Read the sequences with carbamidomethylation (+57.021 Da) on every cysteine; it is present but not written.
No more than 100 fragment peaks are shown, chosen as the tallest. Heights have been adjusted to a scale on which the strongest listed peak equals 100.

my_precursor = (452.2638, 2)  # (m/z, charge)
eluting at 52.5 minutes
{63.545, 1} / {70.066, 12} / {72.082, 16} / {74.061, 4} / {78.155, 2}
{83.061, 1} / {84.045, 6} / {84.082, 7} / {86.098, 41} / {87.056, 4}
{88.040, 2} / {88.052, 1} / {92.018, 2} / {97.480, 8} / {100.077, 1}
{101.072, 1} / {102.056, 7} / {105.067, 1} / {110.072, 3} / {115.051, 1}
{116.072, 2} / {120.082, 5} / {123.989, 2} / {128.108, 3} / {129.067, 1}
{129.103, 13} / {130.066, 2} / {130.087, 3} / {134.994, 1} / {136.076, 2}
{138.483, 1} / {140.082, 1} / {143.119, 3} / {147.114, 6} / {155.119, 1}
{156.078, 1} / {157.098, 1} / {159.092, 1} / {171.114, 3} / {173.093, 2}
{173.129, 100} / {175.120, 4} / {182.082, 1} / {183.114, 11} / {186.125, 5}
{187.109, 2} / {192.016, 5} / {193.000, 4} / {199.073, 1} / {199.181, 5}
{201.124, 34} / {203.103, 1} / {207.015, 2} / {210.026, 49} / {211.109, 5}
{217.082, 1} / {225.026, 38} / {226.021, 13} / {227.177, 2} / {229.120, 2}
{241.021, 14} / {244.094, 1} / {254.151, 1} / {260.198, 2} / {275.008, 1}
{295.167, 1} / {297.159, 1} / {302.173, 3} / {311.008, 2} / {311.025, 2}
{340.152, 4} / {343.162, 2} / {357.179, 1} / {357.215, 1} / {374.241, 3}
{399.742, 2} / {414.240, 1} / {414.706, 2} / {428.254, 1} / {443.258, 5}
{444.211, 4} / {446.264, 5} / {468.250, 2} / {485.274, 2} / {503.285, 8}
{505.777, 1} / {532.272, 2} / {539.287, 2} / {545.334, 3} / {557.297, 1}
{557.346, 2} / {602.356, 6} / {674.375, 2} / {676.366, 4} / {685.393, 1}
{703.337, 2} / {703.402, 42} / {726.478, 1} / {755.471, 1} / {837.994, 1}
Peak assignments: 72.082 [V immonium] | 74.061 [T immonium] | 84.045 [E-H2O immonium] | 84.082 [K-NH3 immonium] | 86.098 [L/I immonium] | 87.056 [N immonium] | 102.056 [E immonium] | 129.103 [y1-H2O] | 130.087 [y1-NH3] | 147.114 [y1] | 173.129 [a2] | 183.114 [b2-H2O] | 201.124 [b2] | 211.109 [internal-VE-H2O] | 229.120 [internal-VE] | 244.094 [internal-EN] | 260.198 [y2] | 302.173 [b3] | 343.162 [internal-VEN] | 357.179 [internal-ENL] | 357.215 [y3-NH3] | 374.241 [y3] | 399.742 [y7-H2O²⁺] | 443.258 [prec-H2O²⁺] | 444.211 [internal-TVEN] | 485.274 [y4-H2O] | 503.285 [y4] | 602.356 [y5] | 685.393 [y6-H2O] | 703.402 [y6]
Possible sequences:
  SITVENLK: 95%
Elemental formula: C39H70N10O14
Monoisotopic mass: 902.5073 Da
Precursor mass error: +6.4 ppm
Explained intensity: 57%
Specificity: one end was not made by the enzyme
Order not shown by the fragments: S1-I2

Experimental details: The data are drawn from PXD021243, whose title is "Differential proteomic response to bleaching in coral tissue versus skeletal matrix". Sample details: organism: Montipora capitata; material: skeletal matrix; treatment: non-bleached. The proteins underwent trypsin digestion. The spectra come from Q Exactive, and fragmentation was by HCD.